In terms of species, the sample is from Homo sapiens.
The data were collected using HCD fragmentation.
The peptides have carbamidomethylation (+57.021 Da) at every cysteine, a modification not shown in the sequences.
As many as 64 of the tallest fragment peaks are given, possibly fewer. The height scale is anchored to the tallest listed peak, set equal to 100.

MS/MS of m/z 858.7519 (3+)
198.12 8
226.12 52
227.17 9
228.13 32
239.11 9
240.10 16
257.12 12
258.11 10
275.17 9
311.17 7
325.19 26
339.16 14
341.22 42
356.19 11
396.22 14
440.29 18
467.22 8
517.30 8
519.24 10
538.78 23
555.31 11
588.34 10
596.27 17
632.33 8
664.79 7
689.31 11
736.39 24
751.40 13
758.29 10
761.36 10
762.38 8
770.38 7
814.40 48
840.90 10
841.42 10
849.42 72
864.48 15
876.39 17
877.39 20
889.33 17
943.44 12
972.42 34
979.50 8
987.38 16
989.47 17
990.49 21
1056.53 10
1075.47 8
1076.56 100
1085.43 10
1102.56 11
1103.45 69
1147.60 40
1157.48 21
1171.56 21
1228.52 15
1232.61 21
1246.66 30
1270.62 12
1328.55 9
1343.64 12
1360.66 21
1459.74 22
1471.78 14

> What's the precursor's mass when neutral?
2573.234 Da. Working: subtract the proton mass 1.00728 from the m/z, then multiply by 3.

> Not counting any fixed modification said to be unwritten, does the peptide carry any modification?
Modifications to report: none.

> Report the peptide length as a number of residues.
Residues: 22.

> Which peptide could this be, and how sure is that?
TLPHEYCAMPQVAPDLYAELQK, 0.99

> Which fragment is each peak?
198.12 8 ?
226.12 52 ?
227.17 9 ?
228.13 32 ?
239.11 9 ?
240.10 16 ?
257.12 12 ?
258.11 10 ?
275.17 9 y2
311.17 7 ?
325.19 26 int(PQV)
339.16 14 ?
341.22 42 ?
356.19 11 ?
396.22 14 int(PQVA)
440.29 18 ?
467.22 8 ?
517.30 8 y4
519.24 10 ?
538.78 23 y9++
555.31 11 ?
588.34 10 y5
596.27 17 ?
632.33 8 ?
664.79 7 b11++
689.31 11 int(PDLYAE)
736.39 24 y13++
751.40 13 y6
758.29 10 int(PHEYCA)
761.36 10 ?
762.38 8 ?
770.38 7 ?
814.40 48 ?
840.90 10 ?
841.42 10 ?
849.42 72 ?
864.48 15 y7
876.39 17 ?
877.39 20 ?
889.33 17 ?
943.44 12 ?
972.42 34 b8
979.50 8 ?
987.38 16 ?
989.47 17 ?
990.49 21 ?
1056.53 10 ?
1075.47 8 ?
1076.56 100 y9
1085.43 10 ?
1102.56 11 ?
1103.45 69 ?
1147.60 40 y10
1157.48 21 ?
1171.56 21 y20-H2O++
1228.52 15 ?
1232.61 21 ?
1246.66 30 y11
1270.62 12 ?
1328.55 9 ?
1343.64 12 ?
1360.66 21 ?
1459.74 22 ?
1471.78 14 y13